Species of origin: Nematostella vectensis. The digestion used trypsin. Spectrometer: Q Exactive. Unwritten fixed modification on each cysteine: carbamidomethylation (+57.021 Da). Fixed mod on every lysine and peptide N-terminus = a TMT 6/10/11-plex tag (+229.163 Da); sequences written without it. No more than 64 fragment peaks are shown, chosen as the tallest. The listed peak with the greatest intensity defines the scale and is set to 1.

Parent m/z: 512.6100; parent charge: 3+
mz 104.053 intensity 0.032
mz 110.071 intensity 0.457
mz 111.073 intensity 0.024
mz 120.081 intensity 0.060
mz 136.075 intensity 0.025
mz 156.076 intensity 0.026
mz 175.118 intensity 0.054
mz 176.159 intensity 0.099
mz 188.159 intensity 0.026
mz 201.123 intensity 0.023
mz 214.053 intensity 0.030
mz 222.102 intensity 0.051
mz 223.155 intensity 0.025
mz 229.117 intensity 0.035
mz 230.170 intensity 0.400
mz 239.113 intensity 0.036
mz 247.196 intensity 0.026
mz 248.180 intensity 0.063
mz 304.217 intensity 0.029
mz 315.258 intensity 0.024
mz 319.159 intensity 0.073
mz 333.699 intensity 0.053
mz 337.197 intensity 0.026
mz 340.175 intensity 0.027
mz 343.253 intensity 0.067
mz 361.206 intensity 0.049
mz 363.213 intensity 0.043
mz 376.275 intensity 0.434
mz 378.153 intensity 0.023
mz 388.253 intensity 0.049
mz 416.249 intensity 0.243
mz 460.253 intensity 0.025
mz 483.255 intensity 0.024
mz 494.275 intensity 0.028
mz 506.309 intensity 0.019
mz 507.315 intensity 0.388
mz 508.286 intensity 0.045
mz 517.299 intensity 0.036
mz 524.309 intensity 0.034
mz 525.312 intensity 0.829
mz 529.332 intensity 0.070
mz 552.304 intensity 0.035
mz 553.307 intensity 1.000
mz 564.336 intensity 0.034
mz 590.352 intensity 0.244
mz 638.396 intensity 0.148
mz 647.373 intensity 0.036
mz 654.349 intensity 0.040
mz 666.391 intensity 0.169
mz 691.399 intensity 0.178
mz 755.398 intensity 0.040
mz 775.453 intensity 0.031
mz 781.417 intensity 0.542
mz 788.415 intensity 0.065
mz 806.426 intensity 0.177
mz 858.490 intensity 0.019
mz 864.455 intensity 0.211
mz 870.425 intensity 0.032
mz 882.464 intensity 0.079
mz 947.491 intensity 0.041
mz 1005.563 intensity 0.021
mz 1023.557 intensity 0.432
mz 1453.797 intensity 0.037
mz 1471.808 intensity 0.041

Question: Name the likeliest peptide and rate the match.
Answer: WHIDTM[Oxidation]MK
Posterior probability: 0.99

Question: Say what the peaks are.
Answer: {"imm M": 104.053, "imm H": 110.071, "imm H 13C": 111.073, "int ID-CO": 201.123, "int ID": 229.117, "whole tag": 230.170, "b3++": 333.699, "y1+": 376.275, "a1+": 388.253, "b1+": 416.249, "y6-H2O++": 483.255, "y2+": 507.315, "a2+": 525.312, "b2+": 553.307, "y3-CH4SO+": 590.352, "a3+": 638.396, "y3+": 654.349, "b3+": 666.391, "y4-CH4SO+": 691.399, "y4+": 755.398, "b4+": 781.417, "y5-CH4SO+": 806.426, "b5-H2O+": 864.455, "y5+": 870.425, "b5+": 882.464}

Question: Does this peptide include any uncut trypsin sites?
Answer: None present.

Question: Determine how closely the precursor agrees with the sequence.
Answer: Theoretical m/z 512.6087; mass error +2.6 ppm.